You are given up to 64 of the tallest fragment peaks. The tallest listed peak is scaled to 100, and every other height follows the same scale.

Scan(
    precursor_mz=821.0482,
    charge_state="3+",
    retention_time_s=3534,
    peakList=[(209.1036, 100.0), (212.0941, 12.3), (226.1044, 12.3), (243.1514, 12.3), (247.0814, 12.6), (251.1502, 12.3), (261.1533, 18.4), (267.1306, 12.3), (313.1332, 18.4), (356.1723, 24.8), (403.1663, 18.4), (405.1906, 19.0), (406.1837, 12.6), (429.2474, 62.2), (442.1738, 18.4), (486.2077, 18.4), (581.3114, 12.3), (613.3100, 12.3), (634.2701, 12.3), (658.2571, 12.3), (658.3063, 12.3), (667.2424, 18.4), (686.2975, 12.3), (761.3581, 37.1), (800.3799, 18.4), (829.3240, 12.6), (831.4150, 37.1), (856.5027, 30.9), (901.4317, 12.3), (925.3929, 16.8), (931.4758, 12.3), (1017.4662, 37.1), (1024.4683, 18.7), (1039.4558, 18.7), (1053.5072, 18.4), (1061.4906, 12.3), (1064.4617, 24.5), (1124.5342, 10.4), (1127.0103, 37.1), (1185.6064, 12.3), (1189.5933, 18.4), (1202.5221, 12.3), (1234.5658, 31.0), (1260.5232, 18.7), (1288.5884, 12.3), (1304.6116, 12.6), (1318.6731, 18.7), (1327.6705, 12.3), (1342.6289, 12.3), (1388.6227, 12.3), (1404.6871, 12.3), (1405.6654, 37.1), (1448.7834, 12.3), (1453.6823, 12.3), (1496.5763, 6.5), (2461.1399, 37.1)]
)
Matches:
#1 AHFEQWGSLTDC[+57.0215]VVMRDPANK: probable
PTMs: carbamidomethylation on C12
Elemental formula: C106H161N31O33S2
Theoretical neutral mass: 2460.1314 Da
Precursor mass error: -3.5 ppm
Explained intensity: 40%
Backbone bonds with an ion: 8 of 20
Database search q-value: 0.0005
Neutral mass: 2460.123 Da
Fragment ions:
mz,ion
209.10,b2
261.15,y2
356.17,b3
429.25,y4
831.42,y7
925.39,b8-H2O
1039.46,b9-NH3
1053.51,y18 2+
1127.01,y19 2+
1189.59,y10
1304.61,y11
1388.62,y12-NH3
1405.67,y12
2461.14,prec

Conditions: The biological material was derived from Oncorhynchus mykiss. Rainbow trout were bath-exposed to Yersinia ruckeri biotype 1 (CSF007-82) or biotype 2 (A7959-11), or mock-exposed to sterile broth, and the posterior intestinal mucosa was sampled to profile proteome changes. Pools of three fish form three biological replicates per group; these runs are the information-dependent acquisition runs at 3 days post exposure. Sample conditions: material: posterior intestinal mucosa; treatment: mock exposure (sterile tryptic soya broth); time: 3 days post exposure; extract: FASP tryptic digest. Protease for the digest: trypsin. Acquired on TripleTOF 5600.